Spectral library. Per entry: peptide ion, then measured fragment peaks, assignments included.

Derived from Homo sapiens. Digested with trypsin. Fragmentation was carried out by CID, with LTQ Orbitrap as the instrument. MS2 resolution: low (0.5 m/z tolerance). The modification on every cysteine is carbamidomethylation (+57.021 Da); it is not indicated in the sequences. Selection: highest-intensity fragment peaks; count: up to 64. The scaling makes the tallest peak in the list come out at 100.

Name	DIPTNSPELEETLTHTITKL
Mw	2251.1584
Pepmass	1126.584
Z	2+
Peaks
575.33;3 y5
712.47;4 y6
767.78;2
776.12;2
795.46;3 y7-H2O
813.41;9 y7
814.50;3 y7 iso1
815.32;2
861.76;2
865.48;2
874.09;2
897.74;2
904.91;4
913.97;2
926.47;3 y8
938.21;9
946.88;9 b17 2+
947.73;9
955.85;2
964.19;2
968.91;2
969.56;3
981.98;3
990.36;2
994.84;14
995.75;5
1003.86;34 y18-H2O 2+
1004.57;12
1012.78;100 y18 2+
1013.58;19
1027.53;6 y9
1028.65;2 y9 iso1
1060.20;5
1061.28;5
1069.40;29 y19 2+
1070.21;8
1074.24;3
1079.51;2 b10-NH3
1081.86;2
1156.64;4 y10
1157.67;2 y10 iso1
1267.49;2
1285.63;5 y11
1286.80;3 y11 iso1
1398.80;5 y12
1399.77;3 y12 iso1
1421.85;2
1449.72;2
1493.59;3
1494.86;2
1550.72;2
1580.89;2
1606.95;3 y14-H2O
1624.77;18 y14
1625.88;11 y14 iso1
1626.85;5
1663.78;3
1664.82;4
1711.89;5 y15
1712.86;5 y15 iso1
1713.91;2
1778.95;2 b16
1826.98;2
1892.02;2 b17
//
How sure: 99%

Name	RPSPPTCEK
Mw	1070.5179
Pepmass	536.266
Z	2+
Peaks
157.16;8
195.19;19
222.23;8
237.10;7 b2-NH3
240.11;10
254.14;72 b2
255.18;10
258.14;22 y2-H2O
275.99;9
281.15;30
289.97;9
293.15;22
298.91;7
305.25;8
323.19;31 b3-H2O
324.18;8
341.28;25 b3
408.27;8
417.90;8
420.31;7 b4-H2O
436.18;27 y3
458.57;8
479.00;10
491.04;14
496.95;8
499.33;8
503.08;17
506.06;9
507.12;30
585.32;10
592.37;21
603.25;13
608.45;17
618.30;29 b6-H2O
619.41;17
634.31;11 y5
636.35;38 b6
637.50;11 b6 iso1
653.56;10
688.43;8
705.41;39
706.51;17
713.32;24 y6-H2O
714.41;9 y6-H2O iso1
731.41;64 y6
732.44;19 y6 iso1
752.47;12
768.43;17 a7
778.38;7 b7-H2O
796.33;33 b7
797.43;14 b7 iso1
800.38;11 y7-H2O
818.42;28 y7
880.55;10
897.41;29 y8-H2O or a8
898.57;14
907.48;22 b8-H2O
908.44;21
915.45;36 y8
916.44;17 y8 iso1
925.47;100 b8
926.43;41 b8 iso1
943.51;18
1012.49;9
//
How sure: 99%

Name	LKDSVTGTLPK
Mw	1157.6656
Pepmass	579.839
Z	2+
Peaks
197.27;6
226.23;8 y2-H2O
242.25;13 b2
244.17;12 y2
261.59;4
339.02;5
357.32;14 y3 or b3
414.32;13
415.29;4
430.25;4
440.34;5 y4-H2O
448.25;4
455.94;4
458.36;5 y4
464.61;5
465.88;6
474.32;5
478.37;4
480.31;3
488.66;5
497.05;6
499.39;4
500.28;6
505.28;3
514.36;5
515.34;13 y5
516.60;4
522.81;4
523.60;32 y10 2+
525.62;4
527.08;6
528.20;13
530.97;4
531.76;4
539.42;4
542.44;5
543.37;18 b5
544.42;10
546.16;4
548.60;11
550.83;5
552.66;5
553.72;6
616.40;31 y6
617.47;7 y6 iso1
626.40;5 b6-H2O
656.30;4
683.52;4
701.49;4 b7
712.53;3
715.43;15 y7
736.91;5
784.51;7
802.48;39 y8
803.48;8 y8 iso1
805.54;7
897.40;12
899.47;15 y9-H2O
900.50;6
915.45;21 b9
916.52;16
917.50;100 y9
918.45;41 y9 iso1
925.35;6
//
How sure: 99%

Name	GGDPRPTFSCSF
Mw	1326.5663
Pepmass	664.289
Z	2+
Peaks
235.16;3
248.08;3
253.04;8 y2
254.11;8
304.23;3
334.95;2
377.31;2
391.26;3
395.12;3 y3-H2O
413.15;5 y3
421.99;3
452.39;3
467.40;6
477.44;2
482.13;4 y4-H2O
483.27;13 b5
495.32;7
500.15;5 y4
518.49;4
527.46;7
529.51;3
532.53;4
533.55;4
536.47;8
538.28;8 b10 2+
540.86;9 y9-H2O 2+
549.91;100 y9 2+
559.32;2
564.03;5
573.00;10
581.93;45 b11 2+
589.37;2
599.34;8
600.60;5
606.48;2
607.42;5
609.97;25
623.64;3
628.43;4
629.34;2
631.15;2
632.19;3
633.60;3
637.52;2
668.40;2
681.35;2 b7
686.49;7
755.36;3
797.08;2
827.10;2
828.36;21 b8
829.47;7 b8 iso1
845.35;18 y7
846.40;8 y7 iso1
897.39;2 b9-H2O
909.34;7
910.40;3
915.35;16 b9
916.43;5 b9 iso1
984.53;3
1075.39;24 b10
1076.52;6 b10 iso1
1098.50;3 y9
1162.48;4 b11
//
How sure: 99%